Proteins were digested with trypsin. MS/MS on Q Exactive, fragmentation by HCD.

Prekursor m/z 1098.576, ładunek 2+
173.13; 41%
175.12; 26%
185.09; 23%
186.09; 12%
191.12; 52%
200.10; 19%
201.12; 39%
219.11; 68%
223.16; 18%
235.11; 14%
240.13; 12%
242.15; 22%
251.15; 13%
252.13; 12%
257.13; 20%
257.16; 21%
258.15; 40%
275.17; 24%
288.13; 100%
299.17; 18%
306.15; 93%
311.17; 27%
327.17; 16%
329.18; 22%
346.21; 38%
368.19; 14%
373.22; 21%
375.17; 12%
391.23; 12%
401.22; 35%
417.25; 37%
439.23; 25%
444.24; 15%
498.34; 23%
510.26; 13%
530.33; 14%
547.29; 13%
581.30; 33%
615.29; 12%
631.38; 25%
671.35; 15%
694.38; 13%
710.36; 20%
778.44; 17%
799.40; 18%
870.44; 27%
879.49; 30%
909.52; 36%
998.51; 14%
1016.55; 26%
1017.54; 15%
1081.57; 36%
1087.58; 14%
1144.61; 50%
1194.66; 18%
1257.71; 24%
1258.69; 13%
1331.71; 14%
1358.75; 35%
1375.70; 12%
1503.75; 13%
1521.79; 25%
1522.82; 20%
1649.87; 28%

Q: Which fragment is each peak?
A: 275.17 [y2]; 346.21 [y3]; 417.25 [y4]; 530.33 [y5]; 631.38 [y6]; 778.44 [y7]; 879.49 [y8]; 1016.55 [y9]; 1087.58 [y10]; 1144.61 [y11]; 1257.71 [y12]; 1358.75 [y13]; 1649.87 [y16]; 219.11 [b2]; 306.15 [b3]; 547.29 [b5]; 257.16 [y2-H2O]; 258.15 [y2-NH3]; 329.18 [y3-NH3]; 288.13 [b3-H2O]; 401.22 [b4-H2O]; 191.12 [a2]; 173.13 [internal SL-CO]; 186.09 [internal QG]; 200.10 [internal AQ]; 201.12 [internal SL]; 235.11 [internal FS]; 242.15 [internal LQ]; 257.13 [internal QGA]; 299.17 [internal LQG]

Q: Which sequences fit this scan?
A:
- AFSLQGAYTIGAHTFTLAAQK, probability 0.99

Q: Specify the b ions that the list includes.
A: b2, b3 and b5.

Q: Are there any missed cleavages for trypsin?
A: The peptide contains none.